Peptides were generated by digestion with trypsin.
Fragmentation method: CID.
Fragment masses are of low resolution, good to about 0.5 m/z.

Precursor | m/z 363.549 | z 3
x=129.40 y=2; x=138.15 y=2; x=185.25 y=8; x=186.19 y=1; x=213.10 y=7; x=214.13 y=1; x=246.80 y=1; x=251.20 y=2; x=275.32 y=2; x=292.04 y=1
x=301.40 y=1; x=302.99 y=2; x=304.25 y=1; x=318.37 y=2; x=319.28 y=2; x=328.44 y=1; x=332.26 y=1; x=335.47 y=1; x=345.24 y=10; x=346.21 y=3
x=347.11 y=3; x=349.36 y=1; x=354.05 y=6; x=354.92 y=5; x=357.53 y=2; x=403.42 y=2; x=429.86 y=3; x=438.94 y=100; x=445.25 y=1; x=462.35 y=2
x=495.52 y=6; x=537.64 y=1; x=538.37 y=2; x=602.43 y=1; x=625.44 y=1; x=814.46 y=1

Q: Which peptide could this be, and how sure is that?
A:
#1 VIAGGTLSDKK, 98%

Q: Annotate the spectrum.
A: 438.94 (y9^2+), 185.25 (a2), 213.10 (b2), 495.52 (y10^2+), 429.86 (y9-H2O^2+), 275.32 (y2), 357.53 (precursor-H2O^3+)

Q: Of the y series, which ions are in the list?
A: y2, y9 and y10.

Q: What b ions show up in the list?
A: b2.

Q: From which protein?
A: Pyruvate kinase (SAMN02745229_03024, A0A1M6ASV9, Butyrivibrio fibrisolvens), residues 144 to 154.